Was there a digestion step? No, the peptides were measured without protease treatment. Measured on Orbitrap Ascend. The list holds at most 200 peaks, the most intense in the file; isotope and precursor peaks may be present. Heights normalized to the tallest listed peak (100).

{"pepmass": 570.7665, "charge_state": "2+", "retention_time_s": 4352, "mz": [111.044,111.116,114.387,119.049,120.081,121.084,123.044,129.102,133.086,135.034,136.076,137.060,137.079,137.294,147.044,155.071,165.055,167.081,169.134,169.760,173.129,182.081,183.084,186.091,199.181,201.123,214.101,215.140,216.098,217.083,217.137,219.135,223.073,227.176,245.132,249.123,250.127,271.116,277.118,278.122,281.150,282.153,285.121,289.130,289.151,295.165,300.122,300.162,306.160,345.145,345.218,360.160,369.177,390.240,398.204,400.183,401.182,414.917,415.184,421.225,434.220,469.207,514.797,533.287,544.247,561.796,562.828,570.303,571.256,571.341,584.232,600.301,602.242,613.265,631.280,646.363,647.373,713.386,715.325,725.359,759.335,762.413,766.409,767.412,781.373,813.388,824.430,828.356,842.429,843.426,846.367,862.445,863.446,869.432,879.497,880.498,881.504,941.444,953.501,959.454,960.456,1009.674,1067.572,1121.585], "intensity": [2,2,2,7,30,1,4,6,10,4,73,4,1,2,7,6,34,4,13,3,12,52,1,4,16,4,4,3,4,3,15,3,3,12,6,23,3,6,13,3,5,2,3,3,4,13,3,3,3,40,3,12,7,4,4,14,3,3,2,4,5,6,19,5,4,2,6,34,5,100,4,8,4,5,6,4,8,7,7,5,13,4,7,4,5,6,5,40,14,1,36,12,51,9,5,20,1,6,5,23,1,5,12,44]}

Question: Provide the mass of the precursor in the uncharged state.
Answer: It is 1139.518 Da, since (m/z − 1.00728) × 2 gives that value.

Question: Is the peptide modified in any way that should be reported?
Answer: Negative.

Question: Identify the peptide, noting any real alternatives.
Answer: {"LMDPSSQSLY": "very strong"}

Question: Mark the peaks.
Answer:
* 136.08 = imm(Y)
* 137.08 = imm(Y) isotope
* 182.08 = y_1+
* 183.08 = y_1+ isotope
* 217.14 = a_2+
* 245.13 = b_2+
* 295.17 = y_2+
* 300.12 = internal DPS
* 360.16 = b_3+
* 400.18 = internal PSSQ
* 544.25 = b_5+
* 600.30 = internal PSSQSL
* 613.27 = b_6-H2O+
* 631.28 = b_6+
* 759.34 = b_7+
* 781.37 = y_7+
* 828.36 = b_8-H2O+
* 846.37 = b_8+
* 941.44 = b_9-H2O+
* 959.45 = b_9+
* 960.46 = b_9+ isotope